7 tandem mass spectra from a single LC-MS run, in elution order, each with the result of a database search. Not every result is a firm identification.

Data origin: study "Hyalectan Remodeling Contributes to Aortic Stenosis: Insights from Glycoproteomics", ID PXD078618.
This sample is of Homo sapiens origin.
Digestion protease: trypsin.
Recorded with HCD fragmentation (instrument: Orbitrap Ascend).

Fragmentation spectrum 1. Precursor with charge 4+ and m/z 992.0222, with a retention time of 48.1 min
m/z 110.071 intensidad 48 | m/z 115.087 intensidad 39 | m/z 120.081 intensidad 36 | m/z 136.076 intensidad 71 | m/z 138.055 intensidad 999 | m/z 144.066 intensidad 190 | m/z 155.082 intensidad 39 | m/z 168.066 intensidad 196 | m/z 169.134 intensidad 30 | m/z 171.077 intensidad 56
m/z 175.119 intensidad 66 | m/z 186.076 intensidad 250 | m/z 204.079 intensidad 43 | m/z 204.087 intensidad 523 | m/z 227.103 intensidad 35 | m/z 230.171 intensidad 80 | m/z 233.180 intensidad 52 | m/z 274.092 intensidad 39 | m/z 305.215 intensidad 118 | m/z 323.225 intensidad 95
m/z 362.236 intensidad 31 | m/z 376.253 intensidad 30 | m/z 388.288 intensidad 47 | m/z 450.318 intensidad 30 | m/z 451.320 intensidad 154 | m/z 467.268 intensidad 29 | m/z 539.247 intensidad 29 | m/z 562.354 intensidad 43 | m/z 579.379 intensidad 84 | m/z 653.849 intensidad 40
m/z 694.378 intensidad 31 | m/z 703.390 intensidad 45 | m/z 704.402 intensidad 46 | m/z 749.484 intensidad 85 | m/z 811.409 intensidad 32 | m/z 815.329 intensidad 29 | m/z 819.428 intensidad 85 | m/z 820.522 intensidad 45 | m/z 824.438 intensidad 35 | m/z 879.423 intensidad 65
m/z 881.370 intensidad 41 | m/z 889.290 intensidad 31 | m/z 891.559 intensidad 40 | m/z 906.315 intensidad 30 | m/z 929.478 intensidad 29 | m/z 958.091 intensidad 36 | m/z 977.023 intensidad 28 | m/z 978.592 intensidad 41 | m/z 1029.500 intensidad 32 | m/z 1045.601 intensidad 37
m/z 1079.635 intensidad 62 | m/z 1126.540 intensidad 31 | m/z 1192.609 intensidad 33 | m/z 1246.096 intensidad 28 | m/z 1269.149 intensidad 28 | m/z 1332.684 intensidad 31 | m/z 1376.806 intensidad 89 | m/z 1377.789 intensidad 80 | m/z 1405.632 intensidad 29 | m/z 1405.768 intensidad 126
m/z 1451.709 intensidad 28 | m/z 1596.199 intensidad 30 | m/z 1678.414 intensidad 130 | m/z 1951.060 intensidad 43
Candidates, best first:
- [TMTpro]-RQDDLISSSVPSTTSTPTVTSAAGLQK[TMTpro] and O-linked sugar of composition HexNAc3 (+609.238 Da), position not fixed by the fragments, strong, 90%
Fragment assignments:
* 138.055 = HexNAc fragment oxonium
* 204.087 = HexNAc oxonium
* 186.076 = HexNAc-H2O oxonium
* 168.066 = HexNAc-2H2O oxonium
* 144.066 = HexNAc fragment oxonium
* 451.320 = y1
* 1678.414 = Y0 2+
* 1405.768 = b10
* 305.215 = cleaved tag
* 1376.806 = y11
* 819.428 = b4
* 749.484 = y4
* 579.379 = y2
* 1079.635 = y8
* 704.402 = b3
* 820.522 = y5
* 703.390 = b10 2+
* 562.354 = y2-NH3
* 1951.060 = y17
* 978.592 = y7
* 653.849 = b9 2+
* 891.559 = y6
* 1045.601 = b6
* 1332.684 = b24 2+
* 694.378 = b10-H2O 2+

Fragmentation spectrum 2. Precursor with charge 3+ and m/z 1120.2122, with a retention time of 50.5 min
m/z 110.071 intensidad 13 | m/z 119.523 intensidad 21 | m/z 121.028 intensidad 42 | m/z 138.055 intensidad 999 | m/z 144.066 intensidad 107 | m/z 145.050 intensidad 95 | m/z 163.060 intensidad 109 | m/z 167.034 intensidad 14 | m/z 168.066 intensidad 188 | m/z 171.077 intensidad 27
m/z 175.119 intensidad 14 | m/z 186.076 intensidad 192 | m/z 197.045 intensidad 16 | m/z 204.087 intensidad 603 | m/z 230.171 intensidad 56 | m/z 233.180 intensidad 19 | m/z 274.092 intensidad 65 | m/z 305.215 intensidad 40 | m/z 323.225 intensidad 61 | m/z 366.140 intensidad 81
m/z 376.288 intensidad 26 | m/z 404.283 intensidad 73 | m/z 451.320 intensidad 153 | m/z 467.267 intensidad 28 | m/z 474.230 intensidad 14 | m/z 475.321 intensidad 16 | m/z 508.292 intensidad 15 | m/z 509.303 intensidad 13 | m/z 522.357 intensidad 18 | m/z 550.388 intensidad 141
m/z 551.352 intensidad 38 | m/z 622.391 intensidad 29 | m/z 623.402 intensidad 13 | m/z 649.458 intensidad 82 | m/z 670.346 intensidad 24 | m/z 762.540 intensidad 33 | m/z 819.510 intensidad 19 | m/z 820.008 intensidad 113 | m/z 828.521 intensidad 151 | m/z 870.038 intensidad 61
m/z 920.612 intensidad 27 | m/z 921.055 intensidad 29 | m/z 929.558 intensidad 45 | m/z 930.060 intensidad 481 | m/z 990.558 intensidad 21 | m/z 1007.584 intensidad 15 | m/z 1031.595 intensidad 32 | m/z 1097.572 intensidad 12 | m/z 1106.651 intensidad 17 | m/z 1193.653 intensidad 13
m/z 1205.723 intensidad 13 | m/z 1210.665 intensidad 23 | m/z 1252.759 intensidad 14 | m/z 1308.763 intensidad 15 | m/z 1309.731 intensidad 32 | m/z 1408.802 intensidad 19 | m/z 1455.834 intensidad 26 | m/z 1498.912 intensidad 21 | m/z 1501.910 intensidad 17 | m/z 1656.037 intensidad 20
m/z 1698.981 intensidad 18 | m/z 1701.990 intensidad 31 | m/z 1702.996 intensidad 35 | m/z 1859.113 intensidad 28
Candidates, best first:
- [TMTpro]-VFAN[Glycan:HexNAc2Hex8]GTLVVK[TMTpro], strong, 90%
Fragment assignments:
* 138.055 = HexNAc fragment oxonium
* 204.087 = HexNAc oxonium
* 930.060 = Y1 2+
* 186.076 = HexNAc-H2O oxonium
* 168.066 = HexNAc-2H2O oxonium
* 451.320 = y1
* 828.521 = Y0 2+
* 550.388 = y2
* 144.066 = HexNAc fragment oxonium
* 649.458 = y3
* 366.140 = HexHexNAc oxonium
* 404.283 = b1
* 305.215 = cleaved tag
* 551.352 = b2
* 762.540 = y4
* 1031.595 = Y2 2+
* 622.391 = b3
* 1859.113 = Y1
* 920.612 = y6
* 376.288 = a1
* 990.558 = b7-NH3
* 1656.037 = Y0
* 1106.651 = b8
* 1007.584 = b7
* 1252.759 = y9
* 1205.723 = b9
* 1193.653 = Y4 2+

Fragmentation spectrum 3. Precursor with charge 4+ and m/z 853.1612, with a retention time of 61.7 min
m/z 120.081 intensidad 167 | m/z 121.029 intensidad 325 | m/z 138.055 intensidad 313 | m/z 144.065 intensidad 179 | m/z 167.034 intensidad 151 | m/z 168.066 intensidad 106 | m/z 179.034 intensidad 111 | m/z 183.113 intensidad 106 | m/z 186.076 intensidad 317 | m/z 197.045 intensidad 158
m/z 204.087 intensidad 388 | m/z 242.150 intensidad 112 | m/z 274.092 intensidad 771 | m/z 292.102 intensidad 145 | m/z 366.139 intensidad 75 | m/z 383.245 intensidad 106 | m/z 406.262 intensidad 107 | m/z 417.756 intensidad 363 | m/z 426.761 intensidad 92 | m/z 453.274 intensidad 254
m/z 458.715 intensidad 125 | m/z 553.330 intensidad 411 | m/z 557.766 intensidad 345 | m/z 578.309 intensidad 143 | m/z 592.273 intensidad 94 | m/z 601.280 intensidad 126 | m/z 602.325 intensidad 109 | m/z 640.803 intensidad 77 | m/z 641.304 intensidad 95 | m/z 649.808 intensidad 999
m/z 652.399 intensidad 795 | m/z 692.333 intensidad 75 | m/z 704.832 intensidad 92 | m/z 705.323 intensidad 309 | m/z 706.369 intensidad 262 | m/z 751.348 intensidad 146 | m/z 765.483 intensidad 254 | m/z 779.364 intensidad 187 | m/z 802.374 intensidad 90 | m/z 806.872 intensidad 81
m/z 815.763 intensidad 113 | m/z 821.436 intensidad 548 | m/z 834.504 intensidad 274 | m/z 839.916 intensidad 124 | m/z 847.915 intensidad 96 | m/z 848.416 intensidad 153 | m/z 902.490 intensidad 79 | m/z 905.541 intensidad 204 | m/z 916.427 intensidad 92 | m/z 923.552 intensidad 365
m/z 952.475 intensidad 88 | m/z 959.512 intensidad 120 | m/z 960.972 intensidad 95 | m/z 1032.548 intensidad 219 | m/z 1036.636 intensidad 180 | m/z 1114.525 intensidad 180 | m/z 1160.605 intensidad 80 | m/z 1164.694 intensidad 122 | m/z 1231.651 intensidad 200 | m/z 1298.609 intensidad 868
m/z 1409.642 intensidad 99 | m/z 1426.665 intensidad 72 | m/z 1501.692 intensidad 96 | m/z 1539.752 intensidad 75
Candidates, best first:
- [TMTpro]-TFVLSALQPSPTHSSSNTQR + O-linked sugar of composition HexNAc1Hex1NeuAc2 (+947.323 Da) (site open), strong, 90%
Fragment assignments:
* 649.808 = y12 2+
* 1298.609 = y12
* 652.399 = b3
* 274.092 = NeuAc-H2O oxonium
* 821.436 = Y0 3+
* 553.330 = b2
* 204.087 = HexNAc oxonium
* 923.552 = b6
* 557.766 = y10 2+
* 186.076 = HexNAc-H2O oxonium
* 138.055 = HexNAc fragment oxonium
* 705.323 = y13-NH3 2+
* 834.504 = b5-H2O
* 765.483 = b4
* 905.541 = b6-H2O
* 1231.651 = Y0 2+
* 779.364 = y7
* 1036.636 = b7
* 1114.525 = y10
* 144.065 = HexNAc fragment oxonium
* 120.081 = imm F
* 292.102 = NeuAc oxonium
* 601.280 = y11 2+
* 458.715 = y8 2+
* 1164.694 = b8
* 242.150 = LQ internal
* 406.262 = b1
* 168.066 = HexNAc-2H2O oxonium
* 1409.642 = y13-NH3
* 641.304 = y12-H2O 2+ iso1
* 592.273 = y11-H2O 2+
* 704.832 = y13-H2O 2+
* 916.427 = y8
* 640.803 = y12-H2O 2+
* 692.333 = y6
* 1539.752 = y14
* 366.139 = HexHexNAc oxonium
* 1426.665 = y13

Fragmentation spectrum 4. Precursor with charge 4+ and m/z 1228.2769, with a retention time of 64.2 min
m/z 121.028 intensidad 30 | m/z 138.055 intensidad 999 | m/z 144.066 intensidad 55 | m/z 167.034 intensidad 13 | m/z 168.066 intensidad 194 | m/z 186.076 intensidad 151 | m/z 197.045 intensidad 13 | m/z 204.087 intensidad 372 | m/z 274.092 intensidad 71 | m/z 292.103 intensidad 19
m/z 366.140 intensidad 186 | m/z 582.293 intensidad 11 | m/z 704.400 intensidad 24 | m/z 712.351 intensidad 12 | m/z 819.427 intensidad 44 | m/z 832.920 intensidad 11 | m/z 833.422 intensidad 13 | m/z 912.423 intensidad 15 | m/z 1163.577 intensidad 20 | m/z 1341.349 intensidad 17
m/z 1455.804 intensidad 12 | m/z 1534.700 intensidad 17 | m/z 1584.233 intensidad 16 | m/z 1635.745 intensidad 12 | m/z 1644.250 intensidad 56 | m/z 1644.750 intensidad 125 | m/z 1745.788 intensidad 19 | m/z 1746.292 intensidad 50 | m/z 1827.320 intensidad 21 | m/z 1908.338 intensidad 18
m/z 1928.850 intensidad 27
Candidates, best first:
- [TMTpro]-GRADDC[Carbamidomethyl]ALPYLGAIC[Carbamidomethyl]YC[Carbamidomethyl]DLFC[Carbamidomethyl]NR with an N-glycan of about 1826 Da, composition not settled, strong, 90%
Fragment assignments:
* 138.055 = HexNAc fragment oxonium
* 204.087 = HexNAc oxonium
* 168.066 = HexNAc-2H2O oxonium
* 366.140 = HexHexNAc oxonium
* 186.076 = HexNAc-H2O oxonium
* 1644.750 = Y1 2+ iso1
* 1644.250 = Y1 2+
* 144.066 = HexNAc fragment oxonium
* 1746.292 = Y2 2+ iso1
* 819.427 = b5
* 704.400 = b4
* 1163.577 = b8
* 1745.788 = Y2 2+
* 833.422 = b13 2+ iso1
* 712.351 = b10 2+
* 832.920 = b13 2+
* 582.293 = b8 2+

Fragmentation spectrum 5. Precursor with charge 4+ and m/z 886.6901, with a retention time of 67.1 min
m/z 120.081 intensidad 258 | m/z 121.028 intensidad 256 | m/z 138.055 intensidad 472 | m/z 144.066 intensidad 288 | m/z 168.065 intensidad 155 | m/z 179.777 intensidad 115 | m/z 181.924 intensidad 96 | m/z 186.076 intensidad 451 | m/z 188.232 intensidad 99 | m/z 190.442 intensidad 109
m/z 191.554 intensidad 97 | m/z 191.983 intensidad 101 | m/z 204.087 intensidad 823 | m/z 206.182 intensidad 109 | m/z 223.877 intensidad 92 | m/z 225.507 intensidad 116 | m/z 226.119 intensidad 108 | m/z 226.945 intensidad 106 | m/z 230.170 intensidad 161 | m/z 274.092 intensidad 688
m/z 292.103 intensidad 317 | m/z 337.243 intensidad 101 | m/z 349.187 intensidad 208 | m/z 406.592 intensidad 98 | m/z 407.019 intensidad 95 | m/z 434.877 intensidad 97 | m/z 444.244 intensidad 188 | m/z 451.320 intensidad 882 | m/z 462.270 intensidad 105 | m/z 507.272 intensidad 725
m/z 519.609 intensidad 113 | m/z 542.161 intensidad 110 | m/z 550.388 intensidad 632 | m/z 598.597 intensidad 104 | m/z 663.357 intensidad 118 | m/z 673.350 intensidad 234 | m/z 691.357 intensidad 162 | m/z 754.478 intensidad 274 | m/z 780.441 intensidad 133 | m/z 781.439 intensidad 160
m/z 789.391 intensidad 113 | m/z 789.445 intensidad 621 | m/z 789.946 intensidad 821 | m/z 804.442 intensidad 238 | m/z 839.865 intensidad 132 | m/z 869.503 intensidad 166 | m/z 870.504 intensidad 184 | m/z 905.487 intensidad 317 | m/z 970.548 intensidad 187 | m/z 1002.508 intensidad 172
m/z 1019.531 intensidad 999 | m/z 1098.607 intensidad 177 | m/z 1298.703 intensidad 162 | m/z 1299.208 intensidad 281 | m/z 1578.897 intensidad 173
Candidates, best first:
- [TMTpro]-SDPSLTNPPATIQTDGFVK[TMTpro] + O-linked sugar of composition HexNAc1Hex1NeuAc2 (+947.323 Da) (site open), strong, 90%
Fragment assignments:
* 1019.531 = b7
* 451.320 = y1
* 204.087 = HexNAc oxonium
* 789.946 = y12 2+ iso1
* 507.272 = b2
* 274.092 = NeuAc-H2O oxonium
* 550.388 = y2
* 789.445 = y12 2+
* 138.055 = HexNAc fragment oxonium
* 186.076 = HexNAc-H2O oxonium
* 292.103 = NeuAc oxonium
* 905.487 = b6
* 144.066 = HexNAc fragment oxonium
* 1299.208 = Y0 2+ iso1
* 754.478 = y4
* 120.081 = imm F
* 804.442 = b5
* 673.350 = b4-H2O
* 444.244 = TIQT internal
* 970.548 = y6
* 870.504 = y5 iso1
* 1098.607 = y7
* 1002.508 = b7-NH3
* 869.503 = y5
* 1298.703 = Y0 2+
* 691.357 = b4
* 168.065 = HexNAc-2H2O oxonium
* 780.441 = y12-H2O 2+

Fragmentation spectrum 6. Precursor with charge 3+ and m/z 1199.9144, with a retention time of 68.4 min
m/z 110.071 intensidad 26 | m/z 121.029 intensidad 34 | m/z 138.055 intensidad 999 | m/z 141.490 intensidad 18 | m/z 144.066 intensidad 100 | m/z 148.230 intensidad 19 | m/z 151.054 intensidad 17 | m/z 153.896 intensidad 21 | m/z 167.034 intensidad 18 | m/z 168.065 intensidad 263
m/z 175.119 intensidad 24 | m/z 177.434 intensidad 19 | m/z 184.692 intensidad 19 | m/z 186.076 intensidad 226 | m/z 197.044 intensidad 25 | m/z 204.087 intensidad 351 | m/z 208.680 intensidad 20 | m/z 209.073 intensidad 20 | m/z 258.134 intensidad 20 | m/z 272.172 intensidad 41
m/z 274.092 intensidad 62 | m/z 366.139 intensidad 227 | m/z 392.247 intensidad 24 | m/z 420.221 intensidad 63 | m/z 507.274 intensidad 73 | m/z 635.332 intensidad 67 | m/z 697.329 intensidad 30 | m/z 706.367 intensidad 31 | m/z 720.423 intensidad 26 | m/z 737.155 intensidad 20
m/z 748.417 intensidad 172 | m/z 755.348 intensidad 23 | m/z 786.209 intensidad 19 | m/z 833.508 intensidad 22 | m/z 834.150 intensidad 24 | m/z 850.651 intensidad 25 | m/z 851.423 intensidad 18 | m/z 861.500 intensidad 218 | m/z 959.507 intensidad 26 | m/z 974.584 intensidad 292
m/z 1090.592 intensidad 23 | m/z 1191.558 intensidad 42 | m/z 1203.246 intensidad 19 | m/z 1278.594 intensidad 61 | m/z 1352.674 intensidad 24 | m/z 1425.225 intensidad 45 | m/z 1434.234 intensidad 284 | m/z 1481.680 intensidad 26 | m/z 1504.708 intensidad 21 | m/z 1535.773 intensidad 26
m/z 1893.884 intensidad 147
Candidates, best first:
- [TMTpro]-SDQLILPFELESPNVATSSDSGTR + O-linked sugar of composition HexNAc2Hex2 (+730.264 Da) (site open), strong, 90%
Fragment assignments:
* 138.055 = HexNAc fragment oxonium
* 204.087 = HexNAc oxonium
* 974.584 = b6
* 1434.234 = Y0 2+
* 168.065 = HexNAc-2H2O oxonium
* 366.139 = HexHexNAc oxonium
* 186.076 = HexNAc-H2O oxonium
* 861.500 = b5
* 748.417 = b4
* 1893.884 = y18
* 144.066 = HexNAc fragment oxonium
* 507.274 = b2
* 635.332 = b3
* 420.221 = y4
* 1278.594 = y13
* 1191.558 = y12
* 1535.773 = Y1 2+
* 720.423 = a4
* 175.119 = y1
* 392.247 = b1
* 833.508 = a5

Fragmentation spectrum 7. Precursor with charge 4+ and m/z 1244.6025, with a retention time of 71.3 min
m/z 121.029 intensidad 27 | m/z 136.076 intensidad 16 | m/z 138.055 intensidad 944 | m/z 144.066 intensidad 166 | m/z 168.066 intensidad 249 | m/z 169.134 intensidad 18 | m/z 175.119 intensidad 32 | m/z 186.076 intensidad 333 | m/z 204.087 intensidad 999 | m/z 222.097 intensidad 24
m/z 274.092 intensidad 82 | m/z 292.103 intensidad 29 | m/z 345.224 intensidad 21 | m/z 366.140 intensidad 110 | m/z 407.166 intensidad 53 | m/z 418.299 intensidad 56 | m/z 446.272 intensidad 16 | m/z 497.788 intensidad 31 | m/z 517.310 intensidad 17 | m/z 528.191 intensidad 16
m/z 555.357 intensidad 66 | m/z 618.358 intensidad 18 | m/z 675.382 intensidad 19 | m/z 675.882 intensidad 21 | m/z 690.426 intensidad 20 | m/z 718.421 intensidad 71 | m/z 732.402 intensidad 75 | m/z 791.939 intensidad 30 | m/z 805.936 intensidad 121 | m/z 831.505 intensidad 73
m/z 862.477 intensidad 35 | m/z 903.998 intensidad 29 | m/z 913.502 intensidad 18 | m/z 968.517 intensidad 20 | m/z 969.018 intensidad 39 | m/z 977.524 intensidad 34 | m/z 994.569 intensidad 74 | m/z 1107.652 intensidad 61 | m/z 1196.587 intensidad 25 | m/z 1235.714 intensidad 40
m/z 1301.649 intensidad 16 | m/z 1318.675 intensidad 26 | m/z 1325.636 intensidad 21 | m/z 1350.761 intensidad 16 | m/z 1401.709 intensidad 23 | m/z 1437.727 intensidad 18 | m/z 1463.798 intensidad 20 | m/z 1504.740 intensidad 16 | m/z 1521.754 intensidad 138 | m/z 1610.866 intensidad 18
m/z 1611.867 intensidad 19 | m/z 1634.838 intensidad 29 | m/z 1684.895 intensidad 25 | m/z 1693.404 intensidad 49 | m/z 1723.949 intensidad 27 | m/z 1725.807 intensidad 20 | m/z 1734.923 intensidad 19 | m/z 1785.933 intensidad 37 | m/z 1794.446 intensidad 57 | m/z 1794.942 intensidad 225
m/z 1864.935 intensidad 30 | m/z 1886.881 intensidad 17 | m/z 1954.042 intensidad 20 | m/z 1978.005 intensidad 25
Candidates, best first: not identified